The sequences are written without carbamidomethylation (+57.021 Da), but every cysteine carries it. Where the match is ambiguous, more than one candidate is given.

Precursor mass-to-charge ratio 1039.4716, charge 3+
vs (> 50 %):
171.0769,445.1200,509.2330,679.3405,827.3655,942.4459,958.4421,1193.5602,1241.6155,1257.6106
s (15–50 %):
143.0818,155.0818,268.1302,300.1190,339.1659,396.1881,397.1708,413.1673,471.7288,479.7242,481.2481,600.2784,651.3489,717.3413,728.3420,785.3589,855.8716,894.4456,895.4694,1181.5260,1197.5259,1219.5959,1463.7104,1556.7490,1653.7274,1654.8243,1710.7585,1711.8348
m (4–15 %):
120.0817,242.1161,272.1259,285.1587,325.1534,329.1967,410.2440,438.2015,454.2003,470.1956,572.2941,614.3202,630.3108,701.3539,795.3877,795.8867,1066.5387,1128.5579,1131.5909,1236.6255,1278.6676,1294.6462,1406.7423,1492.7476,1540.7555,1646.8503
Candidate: GLP(+15.99)GPP(+15.99)GAP(+15.99)GPQGFQGP(+15.99)PGEP(+15.99)GEP(+15.99)GASGPM(+15.99)GPR (prob. 30%)
Neutral mass: 3115.393 Da
Matched peaks:
imm(F)	120.0817
internal P(+15.99)GA	242.1161
internal P(+15.99)GP	268.1302
internal GEP(+15.99)	300.1190
internal GPP(+15.99)G	325.1534
y3	329.1967
internal PP(+15.99)GA	339.1659
internal P(+15.99)GPQ	396.1881
internal P(+15.99)PGE	397.1708
internal P(+15.99)GEP(+15.99)	413.1673
internal P(+15.99)GPP(+15.99)G	438.2015
internal PGEP(+15.99)G	454.2003
internal P(+15.99)GEP(+15.99)G	470.1956
y10++	479.7242
internal P(+15.99)GPP(+15.99)GA	509.2330
internal P(+15.99)GPQGF	600.2784
y6	630.3108
a8	651.3489
b8	679.3405
y7	717.3413
y17++	827.3655
y18++	855.8716
y10-CH4SO	894.4456
y10	958.4421
y13-CH4SO	1193.5602
b16	1463.7104
y17	1653.7274
y18	1710.7585

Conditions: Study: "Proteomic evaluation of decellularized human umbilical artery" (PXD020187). The biological source of the sample is Homo sapiens. The sample: material: umbilical artery; treatment: decellularized (CHAPS then SDS detergent). Digestion of the proteins employed trypsin. Mass spectrometer LTQ, fragmentation HCD.